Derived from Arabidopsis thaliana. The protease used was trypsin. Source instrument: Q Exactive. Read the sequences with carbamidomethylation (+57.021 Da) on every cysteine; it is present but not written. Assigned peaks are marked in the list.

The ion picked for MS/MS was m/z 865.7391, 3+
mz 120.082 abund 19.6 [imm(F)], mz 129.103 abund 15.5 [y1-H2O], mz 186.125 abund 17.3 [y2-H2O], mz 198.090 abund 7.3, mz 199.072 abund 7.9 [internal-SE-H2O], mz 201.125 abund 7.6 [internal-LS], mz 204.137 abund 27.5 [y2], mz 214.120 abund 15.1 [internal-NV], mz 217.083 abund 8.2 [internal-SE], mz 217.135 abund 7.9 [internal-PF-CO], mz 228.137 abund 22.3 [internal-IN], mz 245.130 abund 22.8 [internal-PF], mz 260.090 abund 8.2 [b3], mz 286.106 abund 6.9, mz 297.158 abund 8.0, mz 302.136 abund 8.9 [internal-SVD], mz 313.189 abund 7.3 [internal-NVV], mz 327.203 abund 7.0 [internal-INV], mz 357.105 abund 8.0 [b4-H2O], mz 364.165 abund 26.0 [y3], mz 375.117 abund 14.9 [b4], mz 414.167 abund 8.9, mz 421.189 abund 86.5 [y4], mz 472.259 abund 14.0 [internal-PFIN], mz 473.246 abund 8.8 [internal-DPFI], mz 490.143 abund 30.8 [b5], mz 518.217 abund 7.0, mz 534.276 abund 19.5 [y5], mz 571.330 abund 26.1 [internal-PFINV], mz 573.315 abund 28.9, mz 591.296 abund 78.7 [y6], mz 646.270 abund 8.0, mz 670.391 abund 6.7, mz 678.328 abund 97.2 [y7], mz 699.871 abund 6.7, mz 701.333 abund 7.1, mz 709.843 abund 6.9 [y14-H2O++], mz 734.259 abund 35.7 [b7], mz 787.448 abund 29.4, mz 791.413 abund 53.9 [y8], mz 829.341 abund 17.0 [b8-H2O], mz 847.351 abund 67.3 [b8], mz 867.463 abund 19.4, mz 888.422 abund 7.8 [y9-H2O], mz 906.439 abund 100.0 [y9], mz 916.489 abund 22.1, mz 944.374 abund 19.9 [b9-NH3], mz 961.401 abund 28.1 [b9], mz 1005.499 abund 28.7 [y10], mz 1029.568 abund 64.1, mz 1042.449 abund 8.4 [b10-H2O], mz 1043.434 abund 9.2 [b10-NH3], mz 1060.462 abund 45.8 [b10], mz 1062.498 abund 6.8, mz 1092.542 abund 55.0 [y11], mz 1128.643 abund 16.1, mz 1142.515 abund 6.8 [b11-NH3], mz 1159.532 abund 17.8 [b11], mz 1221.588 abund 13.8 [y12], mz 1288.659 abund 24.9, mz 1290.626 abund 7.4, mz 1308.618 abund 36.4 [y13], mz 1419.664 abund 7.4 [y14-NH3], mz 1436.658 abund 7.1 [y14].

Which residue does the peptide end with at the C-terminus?
Residue: lysine (K).

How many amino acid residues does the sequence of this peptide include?
It contains 25 residues.

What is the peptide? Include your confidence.
DGSDDPFINVVQSESVDLSGLGCGK
ID confidence: 99%

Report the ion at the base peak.
You are looking at y9 at m/z 906.439, which corresponds to the last 9 residues (DLSGLGCGK), charge 1+.

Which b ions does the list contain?
b3, b4, b5, b7, b8, b9, b10 and b11.

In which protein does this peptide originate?
Probable carboxylesterase 13 (CXE13, Q9SMM9), residues 236 to 260; the same sequence is also encoded elsewhere (other genes: 1).

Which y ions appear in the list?
y2, y3, y4, y5, y6, y7, y8, y9, y10, y11, y12, y13 and y14.